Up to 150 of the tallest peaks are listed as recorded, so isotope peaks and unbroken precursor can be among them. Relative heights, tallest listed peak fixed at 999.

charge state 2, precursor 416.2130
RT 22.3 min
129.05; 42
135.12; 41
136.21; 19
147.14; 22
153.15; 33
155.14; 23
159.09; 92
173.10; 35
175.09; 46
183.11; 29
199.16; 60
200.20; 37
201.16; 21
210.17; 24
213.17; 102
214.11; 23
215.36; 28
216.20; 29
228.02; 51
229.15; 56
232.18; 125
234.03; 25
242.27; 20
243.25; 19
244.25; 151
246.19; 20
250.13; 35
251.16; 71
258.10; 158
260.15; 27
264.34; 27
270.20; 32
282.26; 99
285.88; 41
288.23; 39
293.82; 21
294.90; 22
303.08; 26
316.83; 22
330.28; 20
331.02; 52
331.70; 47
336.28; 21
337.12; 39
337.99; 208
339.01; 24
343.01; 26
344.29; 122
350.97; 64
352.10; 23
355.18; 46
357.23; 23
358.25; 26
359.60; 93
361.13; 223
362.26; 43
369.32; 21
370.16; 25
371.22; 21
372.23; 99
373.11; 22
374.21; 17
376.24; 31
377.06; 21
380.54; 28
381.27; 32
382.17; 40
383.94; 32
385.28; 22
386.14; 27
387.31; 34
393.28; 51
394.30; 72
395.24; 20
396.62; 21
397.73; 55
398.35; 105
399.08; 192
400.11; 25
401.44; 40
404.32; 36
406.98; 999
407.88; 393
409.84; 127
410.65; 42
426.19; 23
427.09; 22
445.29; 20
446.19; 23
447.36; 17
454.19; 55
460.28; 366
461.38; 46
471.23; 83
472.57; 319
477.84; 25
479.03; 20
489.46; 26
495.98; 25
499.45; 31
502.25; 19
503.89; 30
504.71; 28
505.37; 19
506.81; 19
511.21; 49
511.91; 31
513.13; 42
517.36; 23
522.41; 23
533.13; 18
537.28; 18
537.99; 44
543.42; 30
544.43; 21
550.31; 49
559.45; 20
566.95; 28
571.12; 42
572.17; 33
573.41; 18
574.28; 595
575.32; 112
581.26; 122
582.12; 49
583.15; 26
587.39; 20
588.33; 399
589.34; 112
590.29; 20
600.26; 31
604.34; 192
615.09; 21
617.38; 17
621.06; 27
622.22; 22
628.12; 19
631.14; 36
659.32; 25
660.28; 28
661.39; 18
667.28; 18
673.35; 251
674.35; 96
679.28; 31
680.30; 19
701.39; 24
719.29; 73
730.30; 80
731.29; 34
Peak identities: 153.15 (y1+ +K[Label:13C(6)]), 282.26 (y2+ +E), 574.28 (y4+ +YE), 673.35 (y5+ +V), 730.30 (y6+ +G), 159.09 (b2+ +TG), 258.10 (b3+ +V), 550.31 (b5+ +YE), 679.28 (b6+ +E), 406.98 (precursor-H2O++), 575.32 (y4+ isotope), 674.35 (y5+ isotope), 731.29 (y6+ isotope)
ID: TGVYEEK[Label:13C(6)]
Match confidence: 0.95
Mods: a heavy SILAC label on K7
Molecular formula: C30[13C]6H56N8O14
Error: -0.3 ppm
Intensity explained: 27%
Protein match: Calnexin (Canx, P35564)
Position in protein: 212-218

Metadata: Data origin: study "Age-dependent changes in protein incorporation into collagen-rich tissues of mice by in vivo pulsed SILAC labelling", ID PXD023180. The sample comes from Mus musculus. Digest: trypsin. Frag. method: CID. Low-resolution MS/MS; allow 0.5 m/z on fragment masses.